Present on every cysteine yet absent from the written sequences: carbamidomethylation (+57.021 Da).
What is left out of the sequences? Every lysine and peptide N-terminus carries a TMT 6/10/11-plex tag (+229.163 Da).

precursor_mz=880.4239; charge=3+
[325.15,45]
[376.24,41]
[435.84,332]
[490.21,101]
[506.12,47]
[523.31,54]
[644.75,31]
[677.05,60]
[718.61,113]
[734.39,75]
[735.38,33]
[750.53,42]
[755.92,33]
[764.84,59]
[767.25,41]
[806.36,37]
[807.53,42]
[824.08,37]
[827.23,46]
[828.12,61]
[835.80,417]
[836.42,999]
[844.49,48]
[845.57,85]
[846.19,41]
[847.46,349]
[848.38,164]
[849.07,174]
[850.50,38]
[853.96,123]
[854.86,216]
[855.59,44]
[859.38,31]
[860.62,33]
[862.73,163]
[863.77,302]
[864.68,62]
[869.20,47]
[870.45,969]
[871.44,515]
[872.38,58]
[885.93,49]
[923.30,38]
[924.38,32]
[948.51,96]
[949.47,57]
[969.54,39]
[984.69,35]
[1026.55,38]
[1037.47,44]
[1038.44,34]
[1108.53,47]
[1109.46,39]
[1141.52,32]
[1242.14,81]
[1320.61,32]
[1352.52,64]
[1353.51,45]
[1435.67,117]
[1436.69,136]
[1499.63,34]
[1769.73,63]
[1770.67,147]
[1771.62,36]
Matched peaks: {"y1 +K": 376.24, "y2 +M[Oxidation]": 523.31, "y5 +PSY": 870.45, "y5++": 435.84, "y6 +V": 969.54, "y7 +G": 1026.55, "y17++": 1141.52, "b2 +EM": 490.21, "b4 +PF": 734.39, "b5 +I": 847.46, "b6 +T": 948.51, "b7 +C": 1108.53, "b9 +DE": 1352.52, "b9++": 677.05, "b10 +F": 1499.63, "b10++": 750.53, "b11++ +N": 807.53, "b12++ +G": 835.80, "b13 +V": 1769.73, "b4 M+1": 735.38, "b5 M+1": 848.38, "y5 M+1": 871.44, "b6 M+1": 949.47, "b7 M+1": 1109.46, "b9 M+1": 1353.51}
Match: EMPFITCDEFNGVPSYM[Oxidation]K
Certainty: secure
Competing matches: none in contention
Modified residues: oxidation on M17 | Precursor error: -0.9 ppm | Share of listed intensity explained: 50% | Backbone bonds with an ion: 13 of 17 | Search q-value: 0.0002 | Protein match: SKA complex subunit 1 (SKA1, Q96BD8) | Organism: Homo sapiens

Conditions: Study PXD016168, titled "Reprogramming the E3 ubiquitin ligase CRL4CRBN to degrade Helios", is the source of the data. Organism(s): Homo sapiens. The digesting enzyme was trypsin. Setup: Orbitrap Fusion Lumos, CID. The fragment scans are low resolution (about ±0.5 m/z).